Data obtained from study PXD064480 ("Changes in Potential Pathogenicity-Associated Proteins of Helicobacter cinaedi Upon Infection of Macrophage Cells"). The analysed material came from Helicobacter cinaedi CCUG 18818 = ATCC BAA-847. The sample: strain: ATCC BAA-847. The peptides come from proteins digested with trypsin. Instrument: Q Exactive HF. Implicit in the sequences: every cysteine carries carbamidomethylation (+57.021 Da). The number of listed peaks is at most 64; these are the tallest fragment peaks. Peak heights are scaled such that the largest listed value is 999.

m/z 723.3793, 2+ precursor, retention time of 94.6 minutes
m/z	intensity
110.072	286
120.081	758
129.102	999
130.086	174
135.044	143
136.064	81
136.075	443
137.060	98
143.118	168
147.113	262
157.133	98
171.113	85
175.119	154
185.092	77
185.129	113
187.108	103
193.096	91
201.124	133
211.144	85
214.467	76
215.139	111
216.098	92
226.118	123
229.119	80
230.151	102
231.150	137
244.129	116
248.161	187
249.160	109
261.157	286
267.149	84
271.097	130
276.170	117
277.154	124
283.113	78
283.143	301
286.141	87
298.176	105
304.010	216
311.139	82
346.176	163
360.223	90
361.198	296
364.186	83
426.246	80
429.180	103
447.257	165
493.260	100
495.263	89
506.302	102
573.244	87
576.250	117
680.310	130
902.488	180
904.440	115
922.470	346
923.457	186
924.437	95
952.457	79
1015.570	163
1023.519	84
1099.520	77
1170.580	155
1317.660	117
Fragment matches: y1 +K (147.113), y2 +T (248.161), y8 (922.470), y9 +T (1023.519), y10 +F (1170.580), y11 +F (1317.660), b2 +KF (276.170), b8 (952.457), b9 +F (1099.520), y1-H2O (129.102), y1-NH3 (130.086), y2-H2O (230.151), int. FTP (346.176), int. PAME (429.180), int. PAMEF (576.250), F immonium (120.081)
Sequence: KFFTPAMEFVTK
Est. probability: 0.99
Formula: C70H104N14O17S
Monoisotopic mass: 1444.7425 Da
Intensity explained: 37%
From protein: Fructose-1,6-bisphosphate aldolase, class II (fba, A0ABN0BAG8)
Position in protein: 281-292
Organism: Helicobacter cinaedi
Neutral mass: 1444.744 Da